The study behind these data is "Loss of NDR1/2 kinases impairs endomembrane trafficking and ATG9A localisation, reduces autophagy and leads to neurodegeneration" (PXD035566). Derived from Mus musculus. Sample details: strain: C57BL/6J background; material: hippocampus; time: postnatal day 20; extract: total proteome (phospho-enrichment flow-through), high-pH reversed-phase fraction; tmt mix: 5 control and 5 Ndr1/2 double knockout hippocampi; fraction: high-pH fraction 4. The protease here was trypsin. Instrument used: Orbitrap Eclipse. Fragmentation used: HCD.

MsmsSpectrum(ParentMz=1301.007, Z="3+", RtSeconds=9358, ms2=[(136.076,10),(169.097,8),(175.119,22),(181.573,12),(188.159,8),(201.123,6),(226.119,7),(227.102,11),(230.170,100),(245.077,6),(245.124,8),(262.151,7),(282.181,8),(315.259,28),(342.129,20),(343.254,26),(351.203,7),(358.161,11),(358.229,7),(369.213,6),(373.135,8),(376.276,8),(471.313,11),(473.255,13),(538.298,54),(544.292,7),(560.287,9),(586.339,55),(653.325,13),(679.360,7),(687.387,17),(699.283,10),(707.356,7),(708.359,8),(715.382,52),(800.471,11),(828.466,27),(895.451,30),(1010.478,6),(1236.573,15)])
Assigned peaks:
- intact tag, 230.170
- b3, 586.339
- y4, 538.298
- b4, 715.382
- y7, 895.451
- a1, 315.259
- b5, 828.466
- b1, 343.254
- y1, 175.119
- PED internal, 342.129
- a4, 687.387
- y10, 1236.573
- y5, 653.325
- PE internal, 227.102
- DEI internal, 358.161
- a5, 800.471
- b2, 471.313
- Imm-Y, 136.076
- PEDLED internal, 699.283
- QDE internal, 373.135
- PA internal, 169.097
- y2-NH3, 245.124
- IPA internal, 282.181
- PQ internal, 226.119
- y2, 262.151
- y8, 1010.478
- DE internal, 245.077
- PALS internal, 369.213
- LS internal, 201.123
Candidate sequences:
#1 (+229.16)-IQDEIPALSVSRPQTGLSFLGPEPEDLEDLYSR	fairly confident, 90%
Elemental formula: C170[13C]4H275N42[15N]O58
Theoretical neutral mass: 3899.9996 Da
Share of listed intensity explained: 87%
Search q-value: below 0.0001
Protein's organism: Mus musculus
Observed mass: 3899.999 Da
Stretches of unproven order: P6-E23, P24-E25, L27-E28, L30-Y31